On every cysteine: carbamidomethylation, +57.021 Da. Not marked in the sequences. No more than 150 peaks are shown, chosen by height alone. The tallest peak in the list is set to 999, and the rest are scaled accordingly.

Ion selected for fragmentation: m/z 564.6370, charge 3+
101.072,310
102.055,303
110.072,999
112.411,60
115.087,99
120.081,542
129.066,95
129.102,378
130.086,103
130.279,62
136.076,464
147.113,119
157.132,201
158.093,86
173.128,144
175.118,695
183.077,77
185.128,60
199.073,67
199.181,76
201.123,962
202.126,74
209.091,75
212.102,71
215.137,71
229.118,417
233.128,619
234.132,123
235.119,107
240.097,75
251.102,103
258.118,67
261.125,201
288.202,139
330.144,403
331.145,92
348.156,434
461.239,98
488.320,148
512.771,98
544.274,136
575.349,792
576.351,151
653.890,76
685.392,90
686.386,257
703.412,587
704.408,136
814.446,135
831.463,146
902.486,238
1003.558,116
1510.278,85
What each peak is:
175.12: y1 +R
288.20: y2 +I
488.32: y4 +SL
575.35: y5 +S
703.41: y6 +Q
831.46: y7 +Q
1003.56: y9 +TA
229.12: b2 +VE
158.09: y1-NH3
685.39: y6-H2O
686.39: y6-NH3
814.45: y7-NH3
201.12: a2
215.14: internal-LT
233.13: internal-PY-CO
251.10: internal-YS
261.13: internal-PY
330.14: internal-PYS-H2O
348.16: internal-PYS
461.24: internal-PYSL
101.07: imm. Q
102.06: imm. E
136.08: imm. Y
202.13: a2 13C
234.13: internal-PY-CO 13C
331.15: internal-PYS-H2O 13C
576.35: y5 13C
Best candidate: VEPYSLTAQQSSLIR
Assignment confidence: almost certain, 99%
Calculated mass: 1690.8890 Da
Matched intensity: 65%
From protein: E3 ubiquitin-protein ligase UHRF1 (UHRF1, Q96T88)
Neutral mass: 1690.889 Da
Stretches of unproven order: V1-E2, P3-L6, T7-A8, S12-L13

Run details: Species: Homo sapiens. Peptides were generated by digestion with trypsin. Fragmentation type: HCD.